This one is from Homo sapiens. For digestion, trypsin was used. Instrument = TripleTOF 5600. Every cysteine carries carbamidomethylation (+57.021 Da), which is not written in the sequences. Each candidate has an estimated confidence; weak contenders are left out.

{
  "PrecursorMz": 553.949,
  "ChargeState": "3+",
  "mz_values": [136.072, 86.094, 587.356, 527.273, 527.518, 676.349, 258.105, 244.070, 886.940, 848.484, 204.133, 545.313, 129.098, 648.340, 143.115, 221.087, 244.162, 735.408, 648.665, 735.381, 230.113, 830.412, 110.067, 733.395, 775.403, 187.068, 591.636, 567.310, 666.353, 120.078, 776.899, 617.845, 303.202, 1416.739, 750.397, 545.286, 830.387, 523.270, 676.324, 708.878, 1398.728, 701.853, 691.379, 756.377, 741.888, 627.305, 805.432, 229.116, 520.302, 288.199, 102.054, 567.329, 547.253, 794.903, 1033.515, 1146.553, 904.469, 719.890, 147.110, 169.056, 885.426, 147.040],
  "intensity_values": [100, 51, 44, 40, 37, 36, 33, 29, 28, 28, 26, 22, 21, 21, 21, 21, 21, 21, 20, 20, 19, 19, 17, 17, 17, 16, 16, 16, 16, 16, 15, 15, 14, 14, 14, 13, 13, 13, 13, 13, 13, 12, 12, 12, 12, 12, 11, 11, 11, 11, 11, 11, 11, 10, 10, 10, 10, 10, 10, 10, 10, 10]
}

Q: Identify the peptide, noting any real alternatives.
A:
- AGEAGKLEEVMQELR (high, 99%)

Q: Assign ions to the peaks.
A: y2 = 288.20, y4 = 545.31, y5 = 676.35, y6 = 775.40, y7 = 904.47, y8 = 1033.52, y11++ = 666.35, y14++ = 794.90, b3 = 258.11, b8 = 756.38, b9 = 885.43, a3 = 230.11, Imm-L/I = 86.09, Imm-E = 102.05

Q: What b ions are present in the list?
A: b3, b8 and b9.

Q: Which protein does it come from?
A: Coronin-1B (CORO1B, Q9BR76), residues 447 to 461.

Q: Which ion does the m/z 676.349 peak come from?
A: m/z 676.349 is labelled y5, which refers to the last 5 residues (MQELR), charge 1+.

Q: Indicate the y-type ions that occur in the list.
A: y2, y4, y5, y6, y7, y8, y11 and y14.